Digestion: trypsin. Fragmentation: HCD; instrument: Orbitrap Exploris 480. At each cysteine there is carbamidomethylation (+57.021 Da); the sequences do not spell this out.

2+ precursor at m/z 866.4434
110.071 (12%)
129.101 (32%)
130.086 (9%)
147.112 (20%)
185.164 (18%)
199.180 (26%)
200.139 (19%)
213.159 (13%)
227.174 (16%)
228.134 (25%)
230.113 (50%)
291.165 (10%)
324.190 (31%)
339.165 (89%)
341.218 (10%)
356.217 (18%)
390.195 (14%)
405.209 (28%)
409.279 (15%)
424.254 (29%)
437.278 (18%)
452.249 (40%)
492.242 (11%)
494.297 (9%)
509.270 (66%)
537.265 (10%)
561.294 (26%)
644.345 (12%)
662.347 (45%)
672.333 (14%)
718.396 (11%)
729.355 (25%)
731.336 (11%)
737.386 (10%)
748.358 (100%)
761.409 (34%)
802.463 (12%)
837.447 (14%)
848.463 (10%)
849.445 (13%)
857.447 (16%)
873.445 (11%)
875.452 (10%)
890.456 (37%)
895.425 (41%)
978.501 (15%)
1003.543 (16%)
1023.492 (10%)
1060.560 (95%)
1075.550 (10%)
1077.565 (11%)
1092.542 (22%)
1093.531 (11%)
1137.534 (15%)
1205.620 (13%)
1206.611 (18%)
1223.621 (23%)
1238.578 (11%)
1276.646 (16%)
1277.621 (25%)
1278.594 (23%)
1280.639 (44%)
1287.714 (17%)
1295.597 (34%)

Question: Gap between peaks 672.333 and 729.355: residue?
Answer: The distance between the peaks is 57.022, which fits the residue mass of glycine (G), 57.021.

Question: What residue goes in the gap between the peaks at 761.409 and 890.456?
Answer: It works out to 129.047, which fits glutamate (E) (residue mass 129.043).

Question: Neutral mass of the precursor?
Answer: 1730.872 Da. Working: subtract the proton mass 1.00728 from the m/z, then multiply by 2.

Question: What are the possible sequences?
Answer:
  (pyro)-QLNLGYGLEVTGVNSGK (prob. 90%)

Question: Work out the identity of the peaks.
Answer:
129.101  y1-H2O
130.086  y1-NH3
147.112  y1
200.139  int(LN-CO)
228.134  int(LN)
291.165  y3
339.165  b3
341.218  int(LNL)
405.209  y4
424.254  a4
452.249  b4
492.242  b5-NH3
509.270  b5
561.294  y6
662.347  y7
672.333  b6
729.355  b7
761.409  y8
857.447  precursor-H2O(2+)
890.456  y9
1003.543  y10
1060.560  y11
1205.620  y12-H2O
1223.621  y12
1280.639  y13